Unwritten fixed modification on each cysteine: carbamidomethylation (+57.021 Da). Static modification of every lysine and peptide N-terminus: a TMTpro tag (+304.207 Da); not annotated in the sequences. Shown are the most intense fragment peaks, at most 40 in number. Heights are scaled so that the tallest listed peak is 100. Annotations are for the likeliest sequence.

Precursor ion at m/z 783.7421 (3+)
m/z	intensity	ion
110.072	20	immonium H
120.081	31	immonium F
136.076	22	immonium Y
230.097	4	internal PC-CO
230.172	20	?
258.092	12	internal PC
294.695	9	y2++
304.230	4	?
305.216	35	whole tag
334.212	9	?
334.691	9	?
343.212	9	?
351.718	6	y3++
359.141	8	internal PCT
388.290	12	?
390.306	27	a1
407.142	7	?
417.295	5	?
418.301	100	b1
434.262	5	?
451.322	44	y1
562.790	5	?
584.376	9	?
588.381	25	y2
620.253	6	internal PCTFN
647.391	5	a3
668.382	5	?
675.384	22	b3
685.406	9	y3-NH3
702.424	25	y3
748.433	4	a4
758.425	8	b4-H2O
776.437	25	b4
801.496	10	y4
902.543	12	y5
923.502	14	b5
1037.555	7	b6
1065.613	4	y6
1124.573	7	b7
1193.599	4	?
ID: LPCTFNSCYTVNHK
Confidence in the match: firm, 99%
Modifications: only the fixed ones; Monoisotopic mass: 2348.1903 Da; Precursor error: +6.0 ppm; Share of listed intensity explained: 83%; Bonds covered: 12 of 13; Protein match: Sodium channel regulatory subunit beta-2 (Scn2b, Q56A07); Protein positions: 48-61; Order not fixed by the main ion series: P2-C3

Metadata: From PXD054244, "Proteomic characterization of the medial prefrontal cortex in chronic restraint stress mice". The sample analysed here came from Mus musculus. Experimental condition: material: medial prefrontal cortex. The digest was prepared with trypsin. MS used: Orbitrap Fusion Lumos.